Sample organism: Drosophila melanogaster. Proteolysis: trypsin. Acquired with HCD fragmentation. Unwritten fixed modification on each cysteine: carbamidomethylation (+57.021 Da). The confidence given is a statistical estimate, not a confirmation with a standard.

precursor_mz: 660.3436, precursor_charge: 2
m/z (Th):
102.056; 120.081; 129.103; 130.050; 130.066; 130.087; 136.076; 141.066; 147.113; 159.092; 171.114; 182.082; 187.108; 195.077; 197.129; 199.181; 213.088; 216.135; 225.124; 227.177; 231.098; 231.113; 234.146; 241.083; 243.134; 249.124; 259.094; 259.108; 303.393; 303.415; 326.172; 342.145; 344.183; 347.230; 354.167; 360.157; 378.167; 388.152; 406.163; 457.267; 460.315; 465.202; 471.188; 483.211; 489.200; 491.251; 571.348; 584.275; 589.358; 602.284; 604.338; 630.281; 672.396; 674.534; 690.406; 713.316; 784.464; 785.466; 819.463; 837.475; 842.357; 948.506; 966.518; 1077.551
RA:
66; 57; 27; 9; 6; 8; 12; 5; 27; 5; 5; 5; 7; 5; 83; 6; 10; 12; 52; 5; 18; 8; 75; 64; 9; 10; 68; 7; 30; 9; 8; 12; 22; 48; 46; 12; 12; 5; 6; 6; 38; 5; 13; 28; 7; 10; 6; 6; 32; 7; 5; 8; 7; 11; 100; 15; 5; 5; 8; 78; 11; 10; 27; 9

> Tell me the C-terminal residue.
The residue is lysine (K).

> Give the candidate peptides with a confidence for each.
{"[Gln->pyro-Glu]-QLEEFTELLSK": "99%"}

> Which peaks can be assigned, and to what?
147.113 y1+ +K; 234.146 y2+ +S; 347.230 y3+ +L; 460.315 y4+ +L; 589.358 y5+ +E; 690.406 y6+ +T; 837.475 y7+ +F; 966.518 y8+ +E; 225.124 b2+ +[Gln->pyro-Glu]-QL; 354.167 b3+ +E; 483.211 b4+ +E; 630.281 b5+ +F; 129.103 y1-H2O+; 130.087 y1-NH3+; 216.135 y2-H2O+; 571.348 y5-H2O+; 672.396 y6-H2O+; 819.463 y7-H2O+; 948.506 y8-H2O+; 1077.551 y9-H2O+; 465.202 b4-H2O+; 713.316 b6-H2O+; 842.357 b7-H2O+; 197.129 a2+; 326.172 a3+; 602.284 a5+; 199.181 internal LL-CO; 213.088 internal TE-H2O; 227.177 internal LL; 231.098 internal TE; 231.113 internal FT-H2O; 241.083 internal EE-H2O; 243.134 internal LE; 249.124 internal FT; 259.094 internal EE; 344.183 internal TEL; 360.157 internal EFT-H2O; 378.167 internal EFT; 388.152 internal EEF-H2O; 406.163 internal EEF; 457.267 internal TELL; 491.251 internal FTEL; 102.056 imm. E; 120.081 imm. F

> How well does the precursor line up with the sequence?
Calculation gives m/z 660.3401, hence an error of +5.3 ppm.

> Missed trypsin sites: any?
None present.

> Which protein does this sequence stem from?
Mitochondrial proton/calcium exchanger protein (Letm1, P91927), residues 730 to 740.